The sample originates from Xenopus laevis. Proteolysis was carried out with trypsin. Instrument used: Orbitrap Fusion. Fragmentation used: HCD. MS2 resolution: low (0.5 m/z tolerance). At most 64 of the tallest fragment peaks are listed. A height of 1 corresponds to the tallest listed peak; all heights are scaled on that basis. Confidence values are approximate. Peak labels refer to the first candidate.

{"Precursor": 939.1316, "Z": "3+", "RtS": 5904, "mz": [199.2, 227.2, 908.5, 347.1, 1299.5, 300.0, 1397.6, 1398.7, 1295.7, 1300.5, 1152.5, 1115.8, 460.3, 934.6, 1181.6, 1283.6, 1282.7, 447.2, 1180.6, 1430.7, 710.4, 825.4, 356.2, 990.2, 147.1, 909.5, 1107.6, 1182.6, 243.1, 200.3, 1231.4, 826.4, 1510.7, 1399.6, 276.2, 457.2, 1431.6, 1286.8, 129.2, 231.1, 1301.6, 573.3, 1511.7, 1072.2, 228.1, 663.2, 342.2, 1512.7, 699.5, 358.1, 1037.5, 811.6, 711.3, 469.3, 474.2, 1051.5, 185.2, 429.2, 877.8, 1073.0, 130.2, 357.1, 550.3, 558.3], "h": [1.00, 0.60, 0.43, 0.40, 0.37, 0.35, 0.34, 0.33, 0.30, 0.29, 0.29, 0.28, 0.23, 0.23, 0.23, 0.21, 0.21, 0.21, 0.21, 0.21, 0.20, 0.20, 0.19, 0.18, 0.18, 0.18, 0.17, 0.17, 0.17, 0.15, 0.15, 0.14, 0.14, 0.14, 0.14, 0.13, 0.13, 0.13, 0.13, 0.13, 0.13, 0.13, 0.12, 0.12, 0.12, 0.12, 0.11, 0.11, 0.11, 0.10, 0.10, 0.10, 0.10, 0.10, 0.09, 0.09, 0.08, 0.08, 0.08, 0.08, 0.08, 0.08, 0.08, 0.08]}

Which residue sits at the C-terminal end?
Lysine (K)

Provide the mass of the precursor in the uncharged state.
2814.373 Da, i.e. (m/z − 1.00728) × 3.

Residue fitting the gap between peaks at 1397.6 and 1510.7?
Gap: 113.1 | Match: leucine or isoleucine (L/I) | Residue mass: 113.1

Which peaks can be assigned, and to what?
147.1 = y(1) +K | 276.2 = y(2) +E | 347.1 = y(3) +A | 460.3 = y(4) +I | 573.3 = y(5) +L | 710.4 = y(6) +H | 825.4 = y(7) +D | 1181.6 = y(10) +GWL | 1282.7 = y(11) +T | 1397.6 = y(12) +D | 699.5 = y(12)++ | 1510.7 = y(13) +I | 877.8 = y(15)++ +NE | 934.6 = y(16)++ +N | 1072.2 = y(18)++ +FQ | 1115.8 = y(19)++ +S | 227.2 = b(2) +LL | 356.2 = b(3) +E | 457.2 = b(4) +T | 1107.6 = y(9)-NH3 | 811.6 = y(14)-H2O++ | 199.2 = a(2) | 429.2 = a(4) | 558.3 = a(5) | 711.3 = y(6) 13C | 1182.6 = y(10) 13C | 1283.6 = y(11) 13C | 1398.7 = y(12) 13C | 1511.7 = y(13) 13C

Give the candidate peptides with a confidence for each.
LLETESFQNNEIDTGWLDHLIAEK
Certainty: 99%
Alternatives: nothing close

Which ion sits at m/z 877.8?
For m/z 877.8, the assignment is y(15)++: the last 15 residues (NEIDTGWLDHLIAEK), charge 2+.

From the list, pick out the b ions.
b2, b3 and b4.